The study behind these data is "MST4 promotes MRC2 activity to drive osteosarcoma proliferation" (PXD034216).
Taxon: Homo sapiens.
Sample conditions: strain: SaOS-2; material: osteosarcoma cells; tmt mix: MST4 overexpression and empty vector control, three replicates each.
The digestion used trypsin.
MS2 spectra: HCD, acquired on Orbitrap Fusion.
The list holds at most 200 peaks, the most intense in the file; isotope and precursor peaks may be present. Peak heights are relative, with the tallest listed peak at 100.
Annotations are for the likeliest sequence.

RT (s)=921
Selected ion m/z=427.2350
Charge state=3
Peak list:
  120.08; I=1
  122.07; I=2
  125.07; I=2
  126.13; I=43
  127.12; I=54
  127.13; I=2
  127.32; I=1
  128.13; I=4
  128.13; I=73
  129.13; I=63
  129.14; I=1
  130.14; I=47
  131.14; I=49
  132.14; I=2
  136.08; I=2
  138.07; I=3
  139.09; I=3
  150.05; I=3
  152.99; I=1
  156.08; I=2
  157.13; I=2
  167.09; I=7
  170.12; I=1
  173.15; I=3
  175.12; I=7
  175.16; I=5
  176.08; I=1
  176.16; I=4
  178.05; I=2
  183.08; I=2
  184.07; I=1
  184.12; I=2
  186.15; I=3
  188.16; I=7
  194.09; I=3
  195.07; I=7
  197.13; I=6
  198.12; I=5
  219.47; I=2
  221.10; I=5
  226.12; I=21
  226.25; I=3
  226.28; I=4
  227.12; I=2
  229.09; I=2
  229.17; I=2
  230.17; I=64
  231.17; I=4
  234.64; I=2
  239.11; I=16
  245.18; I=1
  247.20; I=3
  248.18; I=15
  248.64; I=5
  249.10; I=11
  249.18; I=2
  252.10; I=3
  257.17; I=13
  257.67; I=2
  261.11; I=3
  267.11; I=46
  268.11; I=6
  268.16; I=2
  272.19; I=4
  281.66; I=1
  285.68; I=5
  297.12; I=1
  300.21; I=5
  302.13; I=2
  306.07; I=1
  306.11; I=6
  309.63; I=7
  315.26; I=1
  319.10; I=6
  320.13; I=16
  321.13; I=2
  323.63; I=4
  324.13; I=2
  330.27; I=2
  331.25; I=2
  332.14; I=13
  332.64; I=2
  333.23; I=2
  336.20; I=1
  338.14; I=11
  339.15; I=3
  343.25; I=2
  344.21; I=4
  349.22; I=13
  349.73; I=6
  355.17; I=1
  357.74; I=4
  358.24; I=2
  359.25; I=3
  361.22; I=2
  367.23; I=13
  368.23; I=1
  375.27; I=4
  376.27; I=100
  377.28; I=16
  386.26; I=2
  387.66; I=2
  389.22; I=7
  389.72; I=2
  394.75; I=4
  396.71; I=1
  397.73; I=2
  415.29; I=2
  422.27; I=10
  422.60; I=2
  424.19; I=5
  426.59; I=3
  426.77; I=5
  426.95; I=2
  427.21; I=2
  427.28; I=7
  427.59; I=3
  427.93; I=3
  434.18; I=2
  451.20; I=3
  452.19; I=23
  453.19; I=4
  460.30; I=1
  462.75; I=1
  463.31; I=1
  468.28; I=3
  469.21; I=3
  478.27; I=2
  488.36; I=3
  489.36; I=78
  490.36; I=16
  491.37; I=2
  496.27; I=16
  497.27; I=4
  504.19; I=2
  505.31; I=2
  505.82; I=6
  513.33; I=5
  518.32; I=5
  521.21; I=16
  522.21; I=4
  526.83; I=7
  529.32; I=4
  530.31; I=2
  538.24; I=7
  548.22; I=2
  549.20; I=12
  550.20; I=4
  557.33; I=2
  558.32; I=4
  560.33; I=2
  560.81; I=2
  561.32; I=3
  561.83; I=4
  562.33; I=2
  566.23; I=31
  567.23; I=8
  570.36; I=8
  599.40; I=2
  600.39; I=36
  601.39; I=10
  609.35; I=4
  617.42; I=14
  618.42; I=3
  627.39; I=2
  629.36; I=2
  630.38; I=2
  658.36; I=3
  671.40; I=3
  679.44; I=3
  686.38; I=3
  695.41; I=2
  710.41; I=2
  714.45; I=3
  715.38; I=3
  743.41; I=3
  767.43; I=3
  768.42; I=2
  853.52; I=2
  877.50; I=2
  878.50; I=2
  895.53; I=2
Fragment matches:
126.13: tag reporter
127.12: tag reporter
127.13: tag reporter
128.13: tag reporter
128.13: tag reporter
129.13: tag reporter
129.14: tag reporter
130.14: tag reporter
131.14: tag reporter
132.14: tag reporter isotope
198.12: int PQ-28
226.12: int PQ
227.12: int PQ isotope
229.09: int NN
230.17: tag ion
231.17: tag ion isotope
239.11: a2
245.18: y2^2+
249.10: b2-18
267.11: b2
268.11: b2 isotope
320.13: b3-18
323.63: b6-17^2+
324.13: b6-17^2+ isotope
332.14: b6^2+
332.64: b6^2+ isotope
338.14: b3
339.15: b3 isotope
349.22: y4-17^2+
349.73: y4-17^2+ isotope
357.74: y4^2+
358.24: y4^2+ isotope
359.25: y1-17
376.27: y1
377.28: y1 isotope
387.66: b7-17^2+
424.19: a4
434.18: b4-18
452.19: b4
453.19: b4 isotope
489.36: y2
490.36: y2 isotope
491.37: y2 2nd isotope
538.24: a5
548.22: b5-18
549.20: b5-17
550.20: b5-17 isotope
566.23: b5
567.23: b5 isotope
600.39: y3-17
601.39: y3-17 isotope
617.42: y3
618.42: y3 isotope
Plausible peptides:
1) HEANNPQLK[TMT6plex] 99%
Modified residues: a TMT 6/10/11-plex tag on K9; Chemical formula: C52[13C]4H91N16[15N]O17; Mass error: -4.0 ppm; Matched intensity: 69%; Bonds covered: 7 of 8; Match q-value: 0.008; Organism: Homo sapiens; Observed mass: 1278.683 Da; Order not shown by the fragments: H1-E2